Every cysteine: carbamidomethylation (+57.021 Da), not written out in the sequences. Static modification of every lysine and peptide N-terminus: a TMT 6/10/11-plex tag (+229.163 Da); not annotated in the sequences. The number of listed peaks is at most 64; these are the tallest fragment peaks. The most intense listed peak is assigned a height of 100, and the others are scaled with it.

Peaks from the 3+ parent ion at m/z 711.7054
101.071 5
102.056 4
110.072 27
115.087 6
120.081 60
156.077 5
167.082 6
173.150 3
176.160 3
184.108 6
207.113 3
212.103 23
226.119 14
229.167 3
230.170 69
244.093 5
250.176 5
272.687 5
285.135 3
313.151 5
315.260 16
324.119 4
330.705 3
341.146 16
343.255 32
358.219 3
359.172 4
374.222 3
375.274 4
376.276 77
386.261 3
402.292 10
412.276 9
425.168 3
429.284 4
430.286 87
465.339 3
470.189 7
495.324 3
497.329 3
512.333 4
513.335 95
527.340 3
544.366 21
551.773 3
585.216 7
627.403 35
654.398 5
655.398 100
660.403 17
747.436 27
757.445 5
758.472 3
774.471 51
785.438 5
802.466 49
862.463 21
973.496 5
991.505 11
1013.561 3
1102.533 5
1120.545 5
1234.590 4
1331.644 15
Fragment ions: y1 at 376.28; y2 at 513.34; y3 at 660.40; y3++ at 330.71; y4 at 747.44; y4++ at 374.22; y5 at 862.46; y6 at 991.51; y7 at 1120.55; y8 at 1234.59; y9 at 1331.64; b1 at 343.26; b2 at 430.29; b3 at 527.34; b4 at 655.40; b5 at 802.47; b7 at 1013.56; y2-H2O at 495.32; y6-H2O at 973.50; y7-H2O at 1102.53; y7-H2O++ at 551.77; b2-H2O at 412.28; b5-NH3 at 785.44; a1 at 315.26; a2 at 402.29; a4 at 627.40; a5 at 774.47; PN-CO internal at 184.11; PN internal at 212.10; PQ internal at 226.12; NE internal at 244.09; FH internal at 285.14; SPQ internal at 313.15; PNE internal at 341.15; FPN internal at 359.17; PNEE internal at 470.19; PNEED internal at 585.22; imm Q at 101.07; imm E at 102.06; imm H at 110.07; imm F at 120.08; intact tag at 230.17
Proposed peptide: LSPQFPNEEDSFHK (0.99)
PTMs: only the fixed ones; Elemental formula: C91[13C]8H147N21[15N]2O29; Monoisotopic mass: 2132.0944 Da; Bonds covered: 13 of 13; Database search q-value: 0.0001; From protein: Translation initiation factor eIF2B subunit beta (EIF2B2, P49770); Neutral mass: 2132.094 Da; Order not shown by the fragments: none

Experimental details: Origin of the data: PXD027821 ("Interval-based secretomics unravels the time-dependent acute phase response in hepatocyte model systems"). Biological source: Homo sapiens. The sample: material: secretome (cell culture supernatant). Peptides were generated by digestion with trypsin. Which instrument? Q Exactive.